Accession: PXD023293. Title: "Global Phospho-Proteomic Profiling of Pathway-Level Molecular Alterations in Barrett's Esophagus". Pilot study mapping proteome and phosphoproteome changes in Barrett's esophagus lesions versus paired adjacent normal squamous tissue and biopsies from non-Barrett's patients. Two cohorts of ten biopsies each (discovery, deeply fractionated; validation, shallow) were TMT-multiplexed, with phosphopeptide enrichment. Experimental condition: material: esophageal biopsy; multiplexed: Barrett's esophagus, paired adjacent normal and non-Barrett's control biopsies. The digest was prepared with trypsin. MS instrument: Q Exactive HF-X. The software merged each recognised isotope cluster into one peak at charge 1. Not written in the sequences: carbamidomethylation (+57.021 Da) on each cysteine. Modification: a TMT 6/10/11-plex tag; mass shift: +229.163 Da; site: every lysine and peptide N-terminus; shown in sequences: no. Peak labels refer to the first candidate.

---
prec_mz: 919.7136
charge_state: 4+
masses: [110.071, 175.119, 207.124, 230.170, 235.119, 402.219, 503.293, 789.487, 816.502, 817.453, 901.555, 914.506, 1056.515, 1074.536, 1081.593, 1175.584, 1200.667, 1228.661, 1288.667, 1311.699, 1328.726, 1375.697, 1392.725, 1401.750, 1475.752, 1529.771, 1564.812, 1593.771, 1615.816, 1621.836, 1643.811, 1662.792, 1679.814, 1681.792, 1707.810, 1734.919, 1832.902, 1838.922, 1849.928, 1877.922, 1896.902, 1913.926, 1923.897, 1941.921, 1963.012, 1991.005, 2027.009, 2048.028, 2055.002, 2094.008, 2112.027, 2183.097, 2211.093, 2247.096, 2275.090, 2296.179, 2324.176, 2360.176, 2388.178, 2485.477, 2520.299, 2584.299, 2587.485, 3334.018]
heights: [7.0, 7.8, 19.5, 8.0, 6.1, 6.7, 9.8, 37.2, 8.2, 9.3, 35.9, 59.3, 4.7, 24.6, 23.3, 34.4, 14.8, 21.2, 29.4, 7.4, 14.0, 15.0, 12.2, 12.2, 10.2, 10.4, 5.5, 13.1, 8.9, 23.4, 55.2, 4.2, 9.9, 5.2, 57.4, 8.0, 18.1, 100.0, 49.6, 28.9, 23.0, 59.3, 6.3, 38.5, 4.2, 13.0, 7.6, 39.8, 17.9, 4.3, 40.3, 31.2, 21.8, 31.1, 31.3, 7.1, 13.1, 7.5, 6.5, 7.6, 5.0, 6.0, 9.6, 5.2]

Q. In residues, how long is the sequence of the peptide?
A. 27 residues.

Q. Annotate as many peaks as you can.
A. 175.119 y1 +R, 503.293 y5, 817.453 y8 +SNL, 914.506 y9 +P, 1074.536 y10 +C, 1175.584 y11 +T, 1288.667 y12 +L, 1401.750 y13 +I, 1564.812 y14 +Y, 1621.836 y15 +G, 1734.919 y16 +L, 789.487 b3 +SKD, 1081.593 b5 +YE, 1228.661 b6 +F, 1375.697 b7 +M[Oxidation], 1593.771 b8 +W[Dioxidation], 1707.810 b9 +N, 1941.921 b11 +PH, 2055.002 b12 +L, 2112.027 b13 +G, 1056.515 b13^2+, 2275.090 b14 +Y, 2388.178 b15 +I, 1311.699 b7-64, 1529.771 b8-64, 1643.811 b9-64, 1877.922 b11-64, 1923.897 b11-18, 1991.005 b12-64, 2048.028 b13-64, 2094.008 b13-18, 2211.093 b14-64, 2324.176 b15-64, 2584.299 b17-18, 1200.667 a6, 1679.814 a9, 1913.926 a11, 2027.009 a12, 2247.096 a14, 2360.176 a15, 207.124 internal PH-28, 235.119 internal PH, 110.071 immonium H, 230.170 cleaved tag

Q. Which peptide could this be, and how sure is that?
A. SKDYEFM[Oxidation]W[Dioxidation]NPHLGYILTCPSNLGTGLR 0.90

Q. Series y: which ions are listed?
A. y1, y5, y8, y9, y10, y11, y12, y13, y14, y15 and y16.